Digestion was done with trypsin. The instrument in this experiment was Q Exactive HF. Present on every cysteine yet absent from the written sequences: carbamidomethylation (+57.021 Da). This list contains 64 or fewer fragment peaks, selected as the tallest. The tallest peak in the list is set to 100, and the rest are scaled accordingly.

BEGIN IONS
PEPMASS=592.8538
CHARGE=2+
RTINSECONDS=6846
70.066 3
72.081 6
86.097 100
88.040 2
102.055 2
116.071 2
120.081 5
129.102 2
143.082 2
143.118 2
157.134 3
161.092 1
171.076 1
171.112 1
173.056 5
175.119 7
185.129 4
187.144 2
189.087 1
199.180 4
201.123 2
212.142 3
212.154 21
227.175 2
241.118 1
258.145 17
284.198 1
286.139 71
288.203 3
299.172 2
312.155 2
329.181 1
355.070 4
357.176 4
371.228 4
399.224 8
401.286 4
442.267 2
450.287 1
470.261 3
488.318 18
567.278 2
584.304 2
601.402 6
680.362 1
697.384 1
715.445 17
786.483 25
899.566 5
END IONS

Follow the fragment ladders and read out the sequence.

With m/z 592.8538 and charge 2+, the precursor has a neutral mass of 1183.693 Da.

y ladder, read from the C-terminal end, beginning with water plus a proton (19.018):
y1 175.119: +156.101 = R
y2 288.203: +113.084 = L/I
y3 401.286: +113.083 = L/I
y4 488.318: +87.032 = S
y5 601.402: +113.084 = L/I
y6 715.445: +114.043 = N
y7 786.483: +71.038 = A
y8 899.566: +113.083 = L/I
Remaining mass between the last y ion and MH+: 285.13 = a gap that could be E + R, or V + W

Reading from the N-terminal end, the b series starts at a proton (1.007):
b2 173.056: +172.049 = a gap that could be D + G
b3 286.139: +113.083 = L/I
b4 399.224: +113.085 = L/I
b5 470.261: +71.037 = A
b6 584.304: +114.043 = N
b7 697.384: +113.080 = L/I

Result: [172.049]LLANLSLLR, incomplete where a mass is shown. Mass does not tell L from I, so L stands for either.

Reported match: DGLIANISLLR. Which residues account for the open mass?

172.049 = DG (calculated 172.048)
Whole peptide: calculated 1183.692 Da, measured 1183.693.

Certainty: 0.99
Interpreted peaks:
175.119,y1
288.203,y2
401.286,y3
488.318,y4
601.402,y5
715.445,y6
786.483,y7
899.566,y8
450.287,y8++
173.056,b2
286.139,b3
399.224,b4
470.261,b5
584.304,b6
697.384,b7
567.278,b6-NH3
680.362,b7-NH3
88.040,a1
258.145,a3
371.228,a4
442.267,a5
143.118,int(GL-CO)
157.134,int(IA-CO)
171.112,int(GL)
185.129,int(IA)
199.180,int(LI-CO)
201.123,int(IS)
227.175,int(LI)
284.198,int(GLI)
299.172,int(IAN)
86.097,Imm-L/I